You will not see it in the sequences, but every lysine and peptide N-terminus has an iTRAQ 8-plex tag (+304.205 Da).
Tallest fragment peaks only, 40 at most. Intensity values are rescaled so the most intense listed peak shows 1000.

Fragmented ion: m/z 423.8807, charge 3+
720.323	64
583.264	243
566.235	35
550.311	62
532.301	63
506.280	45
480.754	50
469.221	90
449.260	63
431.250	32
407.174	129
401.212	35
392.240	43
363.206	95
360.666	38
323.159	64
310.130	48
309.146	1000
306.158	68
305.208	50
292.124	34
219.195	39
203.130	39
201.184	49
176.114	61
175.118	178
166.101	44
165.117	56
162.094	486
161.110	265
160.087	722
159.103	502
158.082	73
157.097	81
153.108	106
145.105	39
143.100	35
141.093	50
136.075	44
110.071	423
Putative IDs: {"SGTHNMYR": 0.99}
Formula: C46[13C]7H84N17[15N]O16S
Theoretical neutral mass: 1268.6239 Da
Share of listed intensity explained: 25%
Bonds covered: 6 of 7
Protein: 60S ribosomal protein L18a (PTTT1_LOCUS14136, A0A8J9T2G5)
Location: 88-95
Organism: Phaeodactylum tricornutum
Fragment assignments:
110.07 → imm(H)
136.08 → imm(Y)
175.12 → y1
360.67 → y5^2
392.24 → b1
401.21 → b5^2
431.25 → b2-H2O
449.26 → b2
469.22 → y3
532.30 → b3-H2O
550.31 → b3
566.24 → y4-NH3
583.26 → y4
720.32 → y5

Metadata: Sample source (organism): Phaeodactylum tricornutum. Experimental condition: material: cells. Digestion of the proteins employed trypsin. The spectra were recorded on LTQ Orbitrap Velos.